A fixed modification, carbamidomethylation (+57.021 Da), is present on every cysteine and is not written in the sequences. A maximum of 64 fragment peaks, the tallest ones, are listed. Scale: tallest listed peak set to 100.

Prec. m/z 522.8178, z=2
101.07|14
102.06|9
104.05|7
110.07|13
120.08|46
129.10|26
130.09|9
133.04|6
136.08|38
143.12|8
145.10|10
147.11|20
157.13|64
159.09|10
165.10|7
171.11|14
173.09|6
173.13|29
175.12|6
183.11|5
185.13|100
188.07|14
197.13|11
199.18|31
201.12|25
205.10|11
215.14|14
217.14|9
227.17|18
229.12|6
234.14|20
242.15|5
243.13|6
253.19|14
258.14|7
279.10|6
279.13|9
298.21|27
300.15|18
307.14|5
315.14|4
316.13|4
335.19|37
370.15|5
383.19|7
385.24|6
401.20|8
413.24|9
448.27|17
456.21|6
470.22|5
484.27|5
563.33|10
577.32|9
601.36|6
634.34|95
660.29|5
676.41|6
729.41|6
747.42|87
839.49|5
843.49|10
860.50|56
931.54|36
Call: IAILGEITSK [0.99]
Calculated mass: 1043.6227 Da | Matched intensity: 66% | Bonds covered: 9 of 9 | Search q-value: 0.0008 | From protein: S-adenosylmethionine synthase (LOC116303935, A0A6P8IT12) | Position in protein: 78-87 | Observed mass: 1043.621 Da | Peptide ends: one end was not made by the enzyme
Fragment ions: E immonium at 102.06; y1-H2O at 129.10; y1-NH3 at 130.09; int(LG-CO) at 143.12; y1 at 147.11; a2 at 157.13; int(LG) at 171.11; b2 at 185.13; int(IT-H2O) at 197.13; int(IL-CO) at 199.18; int(IT) at 215.14; int(IL) at 227.17; y2 at 234.14; int(EI) at 243.13; b3 at 298.21; int(LGE) at 300.15; y3 at 335.19; int(GEIT) at 401.20; int(ILGE) at 413.24; y4 at 448.27; y5 at 577.32; y6 at 634.34; y7-H2O at 729.41; y7 at 747.42; y8 at 860.50; y9 at 931.54

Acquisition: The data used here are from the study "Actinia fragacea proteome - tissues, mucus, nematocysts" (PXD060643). The specimen is from Actinia fragacea. Digested with trypsin. Fragmentation was carried out by HCD, with Q Exactive HF as the instrument.